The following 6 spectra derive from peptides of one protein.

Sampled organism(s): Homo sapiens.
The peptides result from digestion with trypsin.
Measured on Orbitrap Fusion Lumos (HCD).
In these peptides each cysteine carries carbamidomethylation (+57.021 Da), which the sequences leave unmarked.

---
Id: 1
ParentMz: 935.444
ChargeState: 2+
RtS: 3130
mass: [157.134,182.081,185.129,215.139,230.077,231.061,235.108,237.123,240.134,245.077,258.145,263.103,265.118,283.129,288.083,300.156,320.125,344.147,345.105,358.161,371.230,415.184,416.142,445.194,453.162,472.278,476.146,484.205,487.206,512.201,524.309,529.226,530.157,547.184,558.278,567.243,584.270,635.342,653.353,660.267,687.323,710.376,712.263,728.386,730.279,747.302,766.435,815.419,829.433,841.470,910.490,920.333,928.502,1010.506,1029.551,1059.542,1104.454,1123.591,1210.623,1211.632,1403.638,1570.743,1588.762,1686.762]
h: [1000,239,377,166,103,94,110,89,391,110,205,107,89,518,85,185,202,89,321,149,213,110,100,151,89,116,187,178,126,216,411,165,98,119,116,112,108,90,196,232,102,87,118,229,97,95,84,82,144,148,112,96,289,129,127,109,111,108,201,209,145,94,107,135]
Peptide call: AIDDNMSLDEIEKLTY
Est. probability: 99%
Explained peaks: y1 (182.081), y2 (283.129), y4 (524.309), y5 (653.353), y6 (766.435), y8 (1010.506), y9 (1123.591), y10 (1210.623), y13 (1570.743), b2 (185.129), b3 (300.156), b4 (415.184), b5 (529.226), b6 (660.267), b7 (747.302), b10 (1104.454), y2-18 (265.118), y5-18 (635.342), b5-17 (512.201), b7-17 (730.279), a2 (157.134), LT internal (215.139), DN internal (230.077), DD internal (231.061), EK-18 internal (240.134), DE internal (245.077), EK internal (258.145), IDD internal (344.147), DDN internal (345.105), LDE internal (358.161), IEK internal (371.230), SLDE internal (445.194), EKLT internal (472.278), DDNM internal (476.146), DEIE internal (487.206), y10 isotope (1211.632)

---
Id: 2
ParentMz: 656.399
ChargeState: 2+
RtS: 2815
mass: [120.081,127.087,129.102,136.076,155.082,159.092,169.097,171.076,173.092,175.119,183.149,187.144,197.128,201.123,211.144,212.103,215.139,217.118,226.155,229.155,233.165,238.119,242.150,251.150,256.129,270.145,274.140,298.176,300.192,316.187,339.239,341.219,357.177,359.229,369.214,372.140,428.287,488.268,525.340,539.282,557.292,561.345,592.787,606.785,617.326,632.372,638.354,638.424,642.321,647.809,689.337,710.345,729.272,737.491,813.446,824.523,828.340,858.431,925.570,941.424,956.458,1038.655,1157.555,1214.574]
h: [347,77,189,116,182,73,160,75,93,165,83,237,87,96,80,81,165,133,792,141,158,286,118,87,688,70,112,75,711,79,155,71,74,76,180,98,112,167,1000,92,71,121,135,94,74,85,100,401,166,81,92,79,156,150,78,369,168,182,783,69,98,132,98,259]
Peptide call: ATTITSVLPKPAL
Est. probability: 99%
Explained peaks: y3 (300.192), y4 (428.287), y5 (525.340), y6 (638.424), y7 (737.491), y8 (824.523), y9 (925.570), y10 (1038.655), b2 (173.092), b3 (274.140), b5 (488.268), y11-18^2 (561.345), b2-18 (155.082), b3-18 (256.129), b4-18 (369.214), b6-18 (557.292), PA internal (169.097), LP-28 internal (183.149), TI-28 internal (187.144), TI-18 internal (197.128), LP internal (211.144), TI internal (215.139), PK internal (226.155), TTI-18 internal (298.176), TTI internal (316.187), LPK internal (339.239)

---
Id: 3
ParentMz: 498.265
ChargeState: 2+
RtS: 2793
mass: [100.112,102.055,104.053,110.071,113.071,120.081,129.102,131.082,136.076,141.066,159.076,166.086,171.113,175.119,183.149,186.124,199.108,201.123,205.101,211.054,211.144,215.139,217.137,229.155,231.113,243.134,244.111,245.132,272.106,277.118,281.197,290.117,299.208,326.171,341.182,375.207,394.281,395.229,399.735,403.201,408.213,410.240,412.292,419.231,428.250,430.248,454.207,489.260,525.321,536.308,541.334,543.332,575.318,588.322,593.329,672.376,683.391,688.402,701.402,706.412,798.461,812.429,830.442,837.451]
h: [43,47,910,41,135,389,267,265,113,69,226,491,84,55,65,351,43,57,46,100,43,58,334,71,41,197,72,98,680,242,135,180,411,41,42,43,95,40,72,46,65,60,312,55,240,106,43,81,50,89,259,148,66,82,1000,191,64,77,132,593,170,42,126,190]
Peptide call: GTMLGKIEF
Est. probability: 99%
Explained peaks: y1 (166.086), y3 (408.213), y4 (536.308), y5 (593.329), y6 (706.412), y7 (837.451), y7^2 (419.231), b2 (159.076), b3 (290.117), b4 (403.201), b6 (588.322), b7 (701.402), b8 (830.442), y2-18 (277.118), y5-18 (575.318), y6-18 (688.402), b2-18 (141.066), b3-18 (272.106), b7-18 (683.391), b8-18 (812.429), a2 (131.082), a4 (375.207), p-18^2 (489.260), LG internal (171.113), GK internal (186.124), IE-28 internal (215.139), ML-28 internal (217.137), IE internal (243.134), ML internal (245.132), LGK internal (299.208), LGKI internal (412.292), GKIE internal (428.250), MLGK internal (430.248), imm(E) (102.055), imm(M) (104.053), imm(F) (120.081)

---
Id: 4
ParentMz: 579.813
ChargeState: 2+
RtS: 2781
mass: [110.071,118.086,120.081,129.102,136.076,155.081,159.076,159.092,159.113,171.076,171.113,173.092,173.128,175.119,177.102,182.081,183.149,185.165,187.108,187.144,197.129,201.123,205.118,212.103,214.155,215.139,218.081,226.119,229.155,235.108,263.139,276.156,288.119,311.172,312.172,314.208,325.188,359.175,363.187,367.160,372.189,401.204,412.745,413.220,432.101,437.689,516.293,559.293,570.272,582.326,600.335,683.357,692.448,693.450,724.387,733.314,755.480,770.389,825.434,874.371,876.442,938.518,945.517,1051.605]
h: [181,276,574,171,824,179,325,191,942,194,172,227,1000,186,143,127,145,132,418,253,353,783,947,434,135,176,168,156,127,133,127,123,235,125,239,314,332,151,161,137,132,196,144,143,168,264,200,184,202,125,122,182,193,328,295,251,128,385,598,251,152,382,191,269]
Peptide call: TVLMNPNIASV
Est. probability: 99%
Explained peaks: y1 (118.086), y2 (205.118), y3 (276.156), y6 (600.335), b2 (201.123), b3 (314.208), b5 (559.293), b7 (770.389), y2-18 (187.108), y6-18 (582.326), a2 (173.128), PNI internal (325.188), LMN internal (359.175)

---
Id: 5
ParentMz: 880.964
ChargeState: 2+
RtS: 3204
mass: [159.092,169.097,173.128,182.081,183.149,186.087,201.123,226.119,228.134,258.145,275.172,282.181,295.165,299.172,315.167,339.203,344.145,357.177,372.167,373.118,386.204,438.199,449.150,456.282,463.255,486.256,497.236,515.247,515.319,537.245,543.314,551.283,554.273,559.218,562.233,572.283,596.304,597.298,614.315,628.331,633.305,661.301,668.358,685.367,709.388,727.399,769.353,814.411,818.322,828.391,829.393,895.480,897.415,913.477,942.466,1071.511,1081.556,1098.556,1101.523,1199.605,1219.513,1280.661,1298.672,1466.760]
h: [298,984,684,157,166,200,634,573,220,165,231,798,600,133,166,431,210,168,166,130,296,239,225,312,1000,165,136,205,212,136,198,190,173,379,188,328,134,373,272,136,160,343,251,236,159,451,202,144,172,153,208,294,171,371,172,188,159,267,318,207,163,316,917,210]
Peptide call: SLGQWLQEEKVPAIY
Est. probability: 99%
Explained peaks: y1 (182.081), y2 (295.165), y4 (463.255), b2 (201.123), b3 (258.145), b4 (386.204), b5 (572.283), b6 (685.367), b8 (942.466), b9 (1071.511), b10 (1199.605), b11 (1298.672), b13 (1466.760), b5-18 (554.273), b11-18 (1280.661), a2 (173.128), PAI internal (282.181), LGQ internal (299.172), GQW internal (372.167), EEKV internal (486.256), QEEK internal (515.247), imm(W) (159.092)

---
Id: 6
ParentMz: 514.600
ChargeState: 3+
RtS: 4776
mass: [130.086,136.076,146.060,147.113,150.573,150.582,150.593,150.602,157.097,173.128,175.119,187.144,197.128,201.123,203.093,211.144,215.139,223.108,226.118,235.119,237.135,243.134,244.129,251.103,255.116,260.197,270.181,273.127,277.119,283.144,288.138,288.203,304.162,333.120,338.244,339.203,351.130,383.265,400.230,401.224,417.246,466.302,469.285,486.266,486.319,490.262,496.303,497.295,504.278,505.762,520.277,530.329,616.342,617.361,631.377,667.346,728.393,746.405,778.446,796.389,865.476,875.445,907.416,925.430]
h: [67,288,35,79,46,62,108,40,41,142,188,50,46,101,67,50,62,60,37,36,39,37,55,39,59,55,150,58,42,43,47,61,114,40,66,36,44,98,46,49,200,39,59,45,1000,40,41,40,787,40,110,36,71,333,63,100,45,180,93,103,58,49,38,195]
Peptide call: DKLYFEELSLER
Est. probability: 99%
Explained peaks: y1 (175.119), y2 (304.162), y3 (417.246), y4 (504.278), y5 (617.361), y6 (746.405), y7 (875.445), b2 (244.129), b4 (520.277), b5 (667.346), b6 (796.389), b7 (925.430), y4-18 (486.266), y6-18 (728.393), b2-18 (226.118), b3-18 (339.203), b7-18 (907.416), LS-28 internal (173.128), LS internal (201.123), EL-28 internal (215.139), EL internal (243.134), FE internal (277.119), imm(Y) (136.076)

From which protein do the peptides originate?
Carbamoyl-phosphate synthase [ammonia], mitochondrial (CPS1, P31327).

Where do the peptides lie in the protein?
SLGQWLQEEKVPAIY (148-162), GTMLGKIEF (177-185), ATTITSVLPKPAL (403-415), TVLMNPNIASV (459-469), AIDDNMSLDEIEKLTY (857-872), DKLYFEELSLER (1028-1039).

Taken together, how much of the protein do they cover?
They cover 76 of 1500 residues (5%).